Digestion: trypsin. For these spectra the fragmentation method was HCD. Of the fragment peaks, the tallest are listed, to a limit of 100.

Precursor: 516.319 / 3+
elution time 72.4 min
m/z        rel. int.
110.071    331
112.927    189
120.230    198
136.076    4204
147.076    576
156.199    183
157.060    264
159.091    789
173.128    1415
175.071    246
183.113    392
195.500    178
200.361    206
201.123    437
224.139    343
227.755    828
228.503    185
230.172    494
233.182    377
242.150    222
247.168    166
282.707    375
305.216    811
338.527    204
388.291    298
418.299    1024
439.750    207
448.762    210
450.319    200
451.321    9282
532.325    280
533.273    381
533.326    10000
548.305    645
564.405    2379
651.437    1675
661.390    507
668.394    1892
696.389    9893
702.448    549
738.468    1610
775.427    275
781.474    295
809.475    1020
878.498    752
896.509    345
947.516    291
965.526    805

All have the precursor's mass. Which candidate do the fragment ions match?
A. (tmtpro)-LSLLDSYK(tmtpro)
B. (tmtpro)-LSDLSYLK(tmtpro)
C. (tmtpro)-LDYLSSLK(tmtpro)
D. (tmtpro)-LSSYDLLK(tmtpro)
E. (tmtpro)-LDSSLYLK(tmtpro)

Best fit: C
Counting the matched b and y ions gives 2 for A, 4 for B, 10 for C, 4 for D and 5 for E.

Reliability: secure, 99%
Annotated peaks: b2 = 533.33, b3 = 696.39, y1 = 451.32, immonium Y = 136.08, y2 = 564.41, a3 = 668.39, y3 = 651.44, y4 = 738.47, int(LS-28) = 173.13, b1 = 418.30, b4 = 809.48, whole tag = 305.22, b6-18 = 965.53, b5-18 = 878.50, int(SS-28) = 147.08, int(LS) = 201.12, int(LS-18) = 183.11, y2^2 = 282.71, b5 = 896.51, a4 = 781.47, int(SS-18) = 157.06, int(SS) = 175.07